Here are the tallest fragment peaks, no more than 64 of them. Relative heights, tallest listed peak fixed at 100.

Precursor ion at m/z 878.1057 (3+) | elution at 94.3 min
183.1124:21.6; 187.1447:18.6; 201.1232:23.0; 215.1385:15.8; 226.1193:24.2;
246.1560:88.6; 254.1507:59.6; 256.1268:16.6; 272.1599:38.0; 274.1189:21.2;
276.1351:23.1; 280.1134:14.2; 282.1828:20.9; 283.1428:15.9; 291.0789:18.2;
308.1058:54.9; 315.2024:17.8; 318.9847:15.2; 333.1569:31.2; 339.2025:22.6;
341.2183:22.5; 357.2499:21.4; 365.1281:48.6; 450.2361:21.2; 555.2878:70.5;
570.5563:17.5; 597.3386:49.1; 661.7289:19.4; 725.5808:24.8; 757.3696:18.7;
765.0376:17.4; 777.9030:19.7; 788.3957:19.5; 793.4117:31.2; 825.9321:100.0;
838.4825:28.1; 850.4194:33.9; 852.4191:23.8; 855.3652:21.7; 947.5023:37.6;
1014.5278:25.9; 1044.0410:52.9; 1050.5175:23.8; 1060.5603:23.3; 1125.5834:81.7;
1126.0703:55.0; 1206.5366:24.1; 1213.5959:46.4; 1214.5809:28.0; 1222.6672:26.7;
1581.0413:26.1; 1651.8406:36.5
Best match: FC[+57.0215]GFQVLEPQLVYSIGHTPPDAR as its M+1 isotope [moderate]; or FC[+57.0215]GFQVLEPQ[+0.9840]LVYSIGHTPPDAR [very low]
A deamidated peptide is hard to tell from a heavier isotope of the unmodified one.
Source protein: NAD(P)H dehydrogenase [quinone] 1 (Nqo1, Q64669)
Residues: 179-201
Organism: Mus musculus
Measured neutral mass: 2631.295 Da (M+1 peak)
Assigned peaks, taking the likeliest candidate:
ion	m/z
y_15++	825.93
y_2+	246.16
y_20-NH3++	1125.58
y_5+	555.29
b_2+	308.11
b_3+	365.13
y_11+	1213.60
y_8+	850.42
GFQ internal	333.16
y_19++	1060.56
PQL internal	339.20
QVL internal	341.22
a_2+	280.11

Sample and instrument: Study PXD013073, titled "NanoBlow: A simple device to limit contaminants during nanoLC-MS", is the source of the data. Species sampled: Mus musculus. Sample details: material: brain tryptic digest; dose: 100 ng peptide injected. Proteins were subjected to digestion with trypsin. The instrument was Q Exactive, and the fragmentation method was HCD.